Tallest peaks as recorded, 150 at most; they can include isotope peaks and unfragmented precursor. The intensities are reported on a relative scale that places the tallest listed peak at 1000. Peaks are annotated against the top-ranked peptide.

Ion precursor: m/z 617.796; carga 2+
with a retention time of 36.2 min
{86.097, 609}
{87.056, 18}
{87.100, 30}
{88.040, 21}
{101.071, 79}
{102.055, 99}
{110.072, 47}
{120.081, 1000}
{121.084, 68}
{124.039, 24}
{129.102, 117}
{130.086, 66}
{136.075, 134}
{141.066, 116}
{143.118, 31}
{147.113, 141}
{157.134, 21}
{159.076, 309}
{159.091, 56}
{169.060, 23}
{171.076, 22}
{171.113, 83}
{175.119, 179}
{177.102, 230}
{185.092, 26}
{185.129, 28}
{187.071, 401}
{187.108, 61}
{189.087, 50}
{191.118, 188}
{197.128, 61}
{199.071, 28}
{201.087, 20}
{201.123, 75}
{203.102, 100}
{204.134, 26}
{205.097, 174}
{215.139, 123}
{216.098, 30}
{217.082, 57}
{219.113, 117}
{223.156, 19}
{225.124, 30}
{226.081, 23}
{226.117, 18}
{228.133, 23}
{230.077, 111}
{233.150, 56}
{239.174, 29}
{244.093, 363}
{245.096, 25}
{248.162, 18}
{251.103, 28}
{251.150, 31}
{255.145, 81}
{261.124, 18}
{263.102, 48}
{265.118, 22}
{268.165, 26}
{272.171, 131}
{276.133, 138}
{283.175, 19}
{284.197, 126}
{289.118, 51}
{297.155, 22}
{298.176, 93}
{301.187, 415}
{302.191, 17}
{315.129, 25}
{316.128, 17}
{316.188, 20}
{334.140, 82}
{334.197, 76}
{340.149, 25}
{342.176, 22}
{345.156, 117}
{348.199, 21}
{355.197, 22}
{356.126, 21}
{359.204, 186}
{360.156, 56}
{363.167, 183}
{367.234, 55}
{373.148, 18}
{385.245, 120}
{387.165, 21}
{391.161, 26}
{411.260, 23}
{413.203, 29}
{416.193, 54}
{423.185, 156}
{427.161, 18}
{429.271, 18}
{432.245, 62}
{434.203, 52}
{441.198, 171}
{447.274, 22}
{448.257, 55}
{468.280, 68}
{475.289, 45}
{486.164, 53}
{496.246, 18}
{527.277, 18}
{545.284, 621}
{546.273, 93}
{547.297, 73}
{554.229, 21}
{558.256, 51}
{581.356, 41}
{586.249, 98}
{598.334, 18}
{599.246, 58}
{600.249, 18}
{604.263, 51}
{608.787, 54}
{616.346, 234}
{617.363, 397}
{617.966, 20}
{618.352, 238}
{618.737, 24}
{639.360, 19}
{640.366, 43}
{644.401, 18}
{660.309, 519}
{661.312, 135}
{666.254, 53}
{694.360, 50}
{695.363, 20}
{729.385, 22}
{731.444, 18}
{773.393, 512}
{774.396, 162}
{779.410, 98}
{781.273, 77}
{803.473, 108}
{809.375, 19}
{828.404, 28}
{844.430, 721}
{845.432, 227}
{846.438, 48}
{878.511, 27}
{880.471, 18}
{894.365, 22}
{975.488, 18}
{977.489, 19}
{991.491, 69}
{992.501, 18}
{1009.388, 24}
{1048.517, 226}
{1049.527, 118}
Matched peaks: 175.119 [y1 +R], 272.171 [y2 +P], 359.204 [y3 +S], 545.284 [y4 +W], 660.309 [y5 +D], 773.393 [y6 +L], 844.430 [y7 +A], 991.491 [y8 +F], 1048.517 [y9 +G], 187.071 [b2 +GE], 244.093 [b3 +G], 391.161 [b4 +F], 255.145 [y2-NH3], 342.176 [y3-NH3], 527.277 [y4-H2O], 169.060 [b2-H2O], 226.081 [b3-H2O], 373.148 [b4-H2O], 159.076 [a2], 216.098 [a3], 363.167 [a4], 608.787 [precursor-H2O++], 157.134 [internal-AL-CO], 177.102 [internal-GF-CO], 185.092 [internal-SP], 185.129 [internal-AL], 191.118 [internal-FA-CO], 205.097 [internal-GF], 219.113 [internal-FA], 276.133 [internal-GFA], 316.128 [internal-EGF-H2O], 334.140 [internal-EGF], 86.097 [Imm-L/I], 88.040 [Imm-D], 102.055 [Imm-E], 120.081 [Imm-F], 159.091 [Imm-W], 87.100 [Imm-L/I 13C], 121.084 [Imm-F 13C], 245.096 [b3 13C], 661.312 [y5 13C], 774.396 [y6 13C], 845.432 [y7 13C], 846.438 [y7 13C2], 992.501 [y8 13C], 1049.527 [y9 13C]
Sequence: GEGFALDWSPR (99%)
Modifications: none
Formula: C56H79N15O17
Matched intensity: 57%
Cleavages seen: 9 of 10
Observed mass: 1233.577 Da
Residues whose order the peaks leave open: G1-E2

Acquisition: The sample was prepared from Homo sapiens. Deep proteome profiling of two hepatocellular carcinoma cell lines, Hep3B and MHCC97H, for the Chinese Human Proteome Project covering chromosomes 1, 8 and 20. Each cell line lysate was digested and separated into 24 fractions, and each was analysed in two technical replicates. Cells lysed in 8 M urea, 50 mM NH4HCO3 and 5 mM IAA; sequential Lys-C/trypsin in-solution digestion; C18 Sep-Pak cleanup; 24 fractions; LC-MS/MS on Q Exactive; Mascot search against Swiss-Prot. Fragmented using HCD.